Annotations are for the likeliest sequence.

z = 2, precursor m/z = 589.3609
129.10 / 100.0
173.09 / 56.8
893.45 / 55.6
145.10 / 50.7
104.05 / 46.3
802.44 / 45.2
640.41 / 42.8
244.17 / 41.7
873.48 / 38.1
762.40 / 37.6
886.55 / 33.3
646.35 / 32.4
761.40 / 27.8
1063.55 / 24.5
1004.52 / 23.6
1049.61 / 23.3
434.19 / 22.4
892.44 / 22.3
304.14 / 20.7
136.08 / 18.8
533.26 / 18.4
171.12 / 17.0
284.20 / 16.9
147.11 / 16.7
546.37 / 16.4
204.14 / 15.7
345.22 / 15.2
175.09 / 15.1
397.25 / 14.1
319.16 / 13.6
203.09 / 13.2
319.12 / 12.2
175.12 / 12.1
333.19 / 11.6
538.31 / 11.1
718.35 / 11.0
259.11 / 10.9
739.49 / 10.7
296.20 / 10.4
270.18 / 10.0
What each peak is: 147.11 -> y(1), 244.17 -> y(2), 345.22 -> y(3), 640.41 -> y(6), 739.49 -> y(7), 886.55 -> y(8), 1049.61 -> y(9), 538.31 -> b(4), 129.10 -> y(1)-H2O, 136.08 -> immonium Y
Candidate sequences:
1. KYFVPVVTPK (near certain)
Mods: none
Elemental formula: C59H92N12O13
Intensity explained: 30%
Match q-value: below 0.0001
Observed mass: 1176.707 Da
Likely co-fragmented peptide: TAMAGVLVDDGK, 2+, precursor 588.81. Ions: 173.09 -> b(2), 204.14 -> y(2), 304.14 -> b(3), 319.16 -> y(3), 434.19 -> y(4), 533.26 -> y(5), 646.35 -> y(6), 802.44 -> y(8), 873.48 -> y(9), 1004.52 -> y(10)

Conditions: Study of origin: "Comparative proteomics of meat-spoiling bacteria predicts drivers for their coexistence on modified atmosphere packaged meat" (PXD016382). Protease used: trypsin. How were the spectra acquired? On Q Exactive HF-X, using HCD.